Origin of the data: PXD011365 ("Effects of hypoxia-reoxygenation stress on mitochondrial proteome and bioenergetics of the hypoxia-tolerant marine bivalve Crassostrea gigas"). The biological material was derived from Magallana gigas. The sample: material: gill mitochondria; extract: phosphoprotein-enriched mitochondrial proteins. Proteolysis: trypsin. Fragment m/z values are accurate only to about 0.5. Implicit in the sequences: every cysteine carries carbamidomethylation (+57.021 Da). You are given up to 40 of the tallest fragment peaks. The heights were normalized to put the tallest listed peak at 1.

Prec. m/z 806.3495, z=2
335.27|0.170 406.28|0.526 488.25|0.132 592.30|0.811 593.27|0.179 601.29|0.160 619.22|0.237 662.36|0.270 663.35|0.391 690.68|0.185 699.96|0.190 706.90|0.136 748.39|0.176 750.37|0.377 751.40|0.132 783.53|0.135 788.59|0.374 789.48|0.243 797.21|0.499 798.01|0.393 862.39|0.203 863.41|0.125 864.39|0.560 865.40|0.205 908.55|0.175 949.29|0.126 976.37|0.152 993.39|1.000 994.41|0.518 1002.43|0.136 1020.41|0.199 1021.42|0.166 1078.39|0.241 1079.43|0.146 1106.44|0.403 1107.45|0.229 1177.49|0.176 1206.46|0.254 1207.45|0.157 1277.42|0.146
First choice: MSSEAIENSAWACR 99%
Mods: only the fixed ones
Molecular formula: C65H102N20O24S2
Bond coverage: 9 of 13
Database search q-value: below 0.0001
Observed mass: 1610.684 Da
Order not shown by the fragments: M1-E4, C13-R14
Fragment matches:
335.27|0.170(y2) 406.28|0.526(y3) 488.25|0.132(b5-H2O or y8-H2O++) 592.30|0.811(y4) 593.27|0.179(y4 isotope) 601.29|0.160(b6-H2O) 619.22|0.237(b6) 662.36|0.270(none) 663.35|0.391(y5) 690.68|0.185(none) 699.96|0.190(none) 706.90|0.136(none) 748.39|0.176(b7) 750.37|0.377(y6) 751.40|0.132(y6 isotope) 783.53|0.135(none) 788.59|0.374(none) 789.48|0.243(none) 797.21|0.499(p-H2O++) 798.01|0.393(none) 862.39|0.203(b8) 863.41|0.125(b8 isotope) 864.39|0.560(y7) 865.40|0.205(y7 isotope) 908.55|0.175(none) 949.29|0.126(b9) 976.37|0.152(y8-NH3) 993.39|1.000(y8) 994.41|0.518(y8 isotope) 1002.43|0.136(b10-H2O) 1020.41|0.199(b10) 1021.42|0.166(none) 1078.39|0.241(none) 1079.43|0.146(none) 1106.44|0.403(y9) 1107.45|0.229(y9 isotope) 1177.49|0.176(y10) 1206.46|0.254(b11) 1207.45|0.157(b11 isotope) 1277.42|0.146(b12)